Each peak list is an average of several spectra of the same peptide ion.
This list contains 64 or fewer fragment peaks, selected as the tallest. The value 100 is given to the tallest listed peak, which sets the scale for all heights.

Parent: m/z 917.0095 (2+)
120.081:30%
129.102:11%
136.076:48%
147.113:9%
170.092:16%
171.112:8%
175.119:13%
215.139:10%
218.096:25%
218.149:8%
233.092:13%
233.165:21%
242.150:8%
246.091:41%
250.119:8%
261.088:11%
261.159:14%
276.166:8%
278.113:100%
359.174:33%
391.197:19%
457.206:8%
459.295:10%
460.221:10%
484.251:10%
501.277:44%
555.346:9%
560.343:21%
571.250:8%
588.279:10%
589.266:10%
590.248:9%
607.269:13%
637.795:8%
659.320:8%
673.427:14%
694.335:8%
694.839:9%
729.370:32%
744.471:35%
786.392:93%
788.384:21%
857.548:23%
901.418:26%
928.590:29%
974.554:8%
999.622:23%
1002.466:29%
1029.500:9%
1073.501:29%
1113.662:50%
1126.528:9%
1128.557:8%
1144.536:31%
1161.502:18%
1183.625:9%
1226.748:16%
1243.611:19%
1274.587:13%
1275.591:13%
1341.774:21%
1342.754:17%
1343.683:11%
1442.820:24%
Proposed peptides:
* YNLTDINAAIALTQLAK (confidence 99%)
Modified residues: none | Formula: C82H137N21O26 | Calculated mass: 1832.0044 Da | Bond coverage: 14 of 16 | Stretches of unproven order: Y1-N2, Q14-L15
Fragment matches: 129.102 is y1-H2O, 136.076 is Imm-Y, 147.113 is y1, 218.149 is y2, 250.119 is a2, 261.088 is b2-NH3, 278.113 is b2, 391.197 is b3, 459.295 is y4, 560.343 is y5, 589.266 is b5-H2O, 590.248 is b5-NH3, 607.269 is b5, 673.427 is y6, 744.471 is y7, 857.548 is y8, 928.590 is y9, 999.622 is y10, 1113.662 is y11, 1226.748 is y12, 1341.774 is y13, 1442.820 is y14

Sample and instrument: The sample analysed here came from Escherichia coli. Fragmentation mode: HCD.